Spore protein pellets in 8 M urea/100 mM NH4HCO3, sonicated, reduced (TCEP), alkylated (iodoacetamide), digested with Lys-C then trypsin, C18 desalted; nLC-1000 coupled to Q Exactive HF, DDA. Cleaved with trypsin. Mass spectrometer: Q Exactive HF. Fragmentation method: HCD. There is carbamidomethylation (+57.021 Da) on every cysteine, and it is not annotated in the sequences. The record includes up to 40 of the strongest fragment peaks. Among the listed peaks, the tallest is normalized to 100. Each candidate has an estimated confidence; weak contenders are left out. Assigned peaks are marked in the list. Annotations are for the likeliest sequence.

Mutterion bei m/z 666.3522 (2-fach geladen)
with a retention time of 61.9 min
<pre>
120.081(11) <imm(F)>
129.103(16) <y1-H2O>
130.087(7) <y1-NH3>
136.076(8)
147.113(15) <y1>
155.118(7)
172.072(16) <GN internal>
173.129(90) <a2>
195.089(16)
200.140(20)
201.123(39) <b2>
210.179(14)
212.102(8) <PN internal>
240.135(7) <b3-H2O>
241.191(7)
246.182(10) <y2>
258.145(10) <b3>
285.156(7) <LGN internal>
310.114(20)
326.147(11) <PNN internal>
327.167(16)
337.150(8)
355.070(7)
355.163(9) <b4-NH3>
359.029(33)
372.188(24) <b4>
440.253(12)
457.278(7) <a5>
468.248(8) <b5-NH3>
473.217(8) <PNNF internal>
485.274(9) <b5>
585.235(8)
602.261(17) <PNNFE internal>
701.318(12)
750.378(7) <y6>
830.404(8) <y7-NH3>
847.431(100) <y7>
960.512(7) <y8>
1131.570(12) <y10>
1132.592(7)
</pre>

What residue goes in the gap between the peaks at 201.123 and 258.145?
gap=57.022; residue=glycine (G); residue mass=57.021

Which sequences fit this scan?
SLGNIPNNFEVK, 99%